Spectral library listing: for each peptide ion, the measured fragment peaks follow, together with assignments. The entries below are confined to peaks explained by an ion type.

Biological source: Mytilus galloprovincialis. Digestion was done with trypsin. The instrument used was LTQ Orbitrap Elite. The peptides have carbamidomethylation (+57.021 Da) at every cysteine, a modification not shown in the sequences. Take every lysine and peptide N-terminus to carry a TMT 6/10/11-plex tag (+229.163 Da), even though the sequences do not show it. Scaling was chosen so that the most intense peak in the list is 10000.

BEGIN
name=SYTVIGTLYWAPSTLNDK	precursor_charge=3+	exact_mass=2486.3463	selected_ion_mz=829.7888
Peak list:
ion 136.075: 2827 <imm. Y>
ion 159.092: 6494 <imm. W>
ion 230.170: 6738 <whole tag>
ion 317.202: 1050 <b(1)>
ion 376.275: 4141 <y(1)>
ion 480.265: 1482 <b(2)>
ion 491.303: 1678 <y(2)>
ion 581.312: 4653 <b(3)>
ion 605.344: 3464 <y(3)>
ion 652.387: 1236 <a(4)>
ion 680.382: 10000 <b(4)>
ion 718.427: 1105 <y(4)>
ion 793.465: 4456 <b(5)>
ion 850.485: 5229 <b(6)>
ion 923.535: 1218 <a(7)>
ion 933.521: 4885 <b(7)-H2O>
ion 951.531: 6479 <b(7)>
ion 1003.559: 4292 <y(7)>
ion 1046.601: 953 <b(8)-H2O>
ion 1064.608: 3120 <b(8)>
ion 1074.593: 1007 <y(8)>
END
Reliability: confident

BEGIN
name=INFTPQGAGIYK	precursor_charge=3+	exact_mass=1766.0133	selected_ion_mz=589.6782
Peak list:
ion 120.081: 2449 <imm. F>
ion 136.076: 1241 <imm. Y>
ion 186.088: 937 <QG internal>
ion 198.123: 1326 <PQ-CO internal>
ion 226.118: 3076 <PQ internal>
ion 230.170: 5933 <whole tag>
ion 283.140: 2603 <PQG internal>
ion 315.259: 1647 <a(1)>
ion 343.254: 2903 <b(1)>
ion 376.275: 4915 <y(1)>
ion 429.301: 657 <a(2)>
ion 457.297: 9214 <b(2)>
ion 539.339: 10000 <y(2)>
ion 576.370: 5215 <a(3)>
ion 604.366: 6113 <b(3)>
ion 652.420: 947 <y(3)>
ion 677.416: 2661 <a(4)>
ion 687.402: 970 <b(4)-H2O>
ion 705.412: 9277 <b(4)>
ion 709.445: 4792 <y(4)>
ion 780.481: 825 <y(5)>
ion 837.502: 1790 <y(6)>
END
Reliability: confident

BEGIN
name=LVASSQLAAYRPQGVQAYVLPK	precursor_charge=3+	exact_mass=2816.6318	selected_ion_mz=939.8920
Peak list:
ion 136.077: 1392 <imm. Y>
ion 230.172: 10000 <whole tag>
ion 283.142: 569 <PQG internal>
ion 315.261: 3252 <a(1)>
ion 343.257: 4905 <b(1)>
ion 376.278: 1410 <y(1)>
ion 382.211: 511 <PQGV internal>
ion 414.331: 606 <a(2)>
ion 442.325: 2566 <b(2)>
ion 473.331: 8613 <y(2)>
ion 513.363: 1667 <b(3)>
ion 581.307: 449 <PQGVQA internal>
ion 586.416: 1658 <y(3)>
ion 600.396: 1013 <b(4)>
ion 687.428: 509 <b(5)>
ion 815.488: 2321 <b(6)>
ion 928.574: 938 <b(7)>
ion 999.613: 1252 <b(8)>
ion 1070.650: 939 <b(9)>
ion 1771.005: 731 <b(15)>
ion 1899.080: 1383 <b(16)>
ion 1970.114: 1631 <b(17)>
ion 2133.179: 2649 <b(18)>
ion 2817.640: 531 <precursor>
END
Reliability: confident

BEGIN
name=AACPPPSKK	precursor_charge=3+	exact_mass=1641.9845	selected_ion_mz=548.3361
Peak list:
ion 133.043: 1883 <imm. C(cam)>
ion 230.170: 10000 <whole tag>
ion 273.212: 2583 <a(1)>
ion 301.207: 3231 <b(1)>
ion 344.250: 1480 <a(2)>
ion 372.244: 4619 <b(2)>
ion 376.276: 2174 <y(1)>
ion 504.280: 4081 <a(3)>
ion 532.275: 9084 <b(3)>
ion 820.567: 1221 <y(3)>
ion 917.620: 5519 <y(4)>
ion 1014.671: 8871 <y(5)>
ion 1111.723: 5266 <y(6)>
ion 1642.987: 1887 <precursor>
END
Reliability: confident